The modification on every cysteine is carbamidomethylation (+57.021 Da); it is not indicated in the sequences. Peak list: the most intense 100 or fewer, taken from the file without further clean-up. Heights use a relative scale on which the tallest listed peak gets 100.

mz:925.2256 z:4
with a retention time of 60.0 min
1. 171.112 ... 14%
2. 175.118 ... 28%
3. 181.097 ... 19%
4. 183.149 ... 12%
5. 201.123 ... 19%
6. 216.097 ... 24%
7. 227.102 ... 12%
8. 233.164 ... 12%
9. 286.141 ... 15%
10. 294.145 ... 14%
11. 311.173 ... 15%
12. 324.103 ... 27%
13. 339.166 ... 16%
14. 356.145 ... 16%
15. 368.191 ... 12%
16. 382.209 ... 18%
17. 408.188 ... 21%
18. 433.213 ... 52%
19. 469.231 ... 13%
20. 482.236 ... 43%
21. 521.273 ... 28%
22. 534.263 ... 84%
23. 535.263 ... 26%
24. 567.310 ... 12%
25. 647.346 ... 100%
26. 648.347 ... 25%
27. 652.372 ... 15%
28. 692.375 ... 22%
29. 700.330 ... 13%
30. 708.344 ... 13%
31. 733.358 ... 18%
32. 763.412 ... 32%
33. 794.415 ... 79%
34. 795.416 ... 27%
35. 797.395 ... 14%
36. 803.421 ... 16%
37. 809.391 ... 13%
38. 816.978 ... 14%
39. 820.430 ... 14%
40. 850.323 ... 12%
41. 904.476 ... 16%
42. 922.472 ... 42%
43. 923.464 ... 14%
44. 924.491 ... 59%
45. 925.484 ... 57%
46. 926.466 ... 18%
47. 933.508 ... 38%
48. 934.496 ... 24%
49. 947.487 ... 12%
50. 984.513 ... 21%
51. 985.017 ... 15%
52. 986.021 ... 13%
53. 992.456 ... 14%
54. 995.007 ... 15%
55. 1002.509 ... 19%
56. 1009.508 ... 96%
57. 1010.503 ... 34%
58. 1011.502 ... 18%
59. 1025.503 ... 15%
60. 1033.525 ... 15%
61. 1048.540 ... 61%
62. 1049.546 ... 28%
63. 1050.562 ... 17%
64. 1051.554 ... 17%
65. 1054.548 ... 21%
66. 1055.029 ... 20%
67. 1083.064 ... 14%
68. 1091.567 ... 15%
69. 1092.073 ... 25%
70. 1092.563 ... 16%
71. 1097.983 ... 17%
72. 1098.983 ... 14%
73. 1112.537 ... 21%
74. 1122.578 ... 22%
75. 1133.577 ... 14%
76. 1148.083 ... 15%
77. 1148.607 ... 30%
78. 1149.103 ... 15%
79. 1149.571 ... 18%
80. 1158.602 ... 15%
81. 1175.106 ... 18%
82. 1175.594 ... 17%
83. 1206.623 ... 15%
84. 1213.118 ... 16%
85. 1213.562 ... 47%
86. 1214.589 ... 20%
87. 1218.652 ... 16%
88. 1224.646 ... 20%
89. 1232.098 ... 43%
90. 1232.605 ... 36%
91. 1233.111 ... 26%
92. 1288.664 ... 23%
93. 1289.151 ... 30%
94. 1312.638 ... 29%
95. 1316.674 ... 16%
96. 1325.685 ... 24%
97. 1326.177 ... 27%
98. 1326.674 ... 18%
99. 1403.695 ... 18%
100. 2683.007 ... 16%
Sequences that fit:
  NPVGNPLAGIDPEEIVDTRPYTNLLSQFITGNSR (confidence 90%)
  PNVGNPLAGIDPEEIVDTRPYTNLLSQFITGNSR (confidence 5%)
The order of two neighbouring residues is in doubt.
Elemental formula: C162H257N45O54; Precursor mass error: -0.4 ppm; Matched intensity: 60%; Bond coverage: 21 of 33; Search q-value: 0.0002; Neutral mass: 3696.873 Da; Residues the ladder does not order: N1-V3, P6-L7, P12-E14, V16-D17, T18-T22, G31-S33
Marked peaks under the best match:
647.346	y6
1009.508	y9
534.263	y5
794.415	y7
1048.540	b11
433.213	y4
1232.098	b23²⁺
482.236	b5
922.472	y8
933.508	b10
1232.605	b23²⁺ M+1
1010.503	y9 M+1
763.412	b8
175.118	y1
1049.546	b11 M+1
1326.177	y23²⁺ M+1
795.416	y7 M+1
1233.111	b23²⁺ M+2
535.263	y5 M+1
648.347	y6 M+1
1092.073	y19²⁺ M+1
1325.685	y23²⁺
216.097	int TN
1288.664	b24²⁺
1122.578	y10
692.375	b7
984.513	y17²⁺
201.123	int LS
1326.674	y23²⁺ M+2
1403.695	b14
382.209	int GNPL
1175.106	b22²⁺
1011.502	y9 M+2
904.476	y8-H2O
356.145	int PEE
1316.674	y23-H2O²⁺
1218.652	y11-NH3
286.141	int GID
985.017	y17²⁺ M+1
1091.567	y19²⁺
1033.525	y18-NH3²⁺
311.173	b3
171.112	int GI
820.430	b9
1083.064	y19-NH3²⁺
294.145	b3-NH3
469.231	int PEEI
368.191	b4
227.102	int PE
567.310	int PLAGID

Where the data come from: This one is from Nicotiana benthamiana. The peptides result from digestion with trypsin. Fragmentation by HCD; spectra measured on Q Exactive.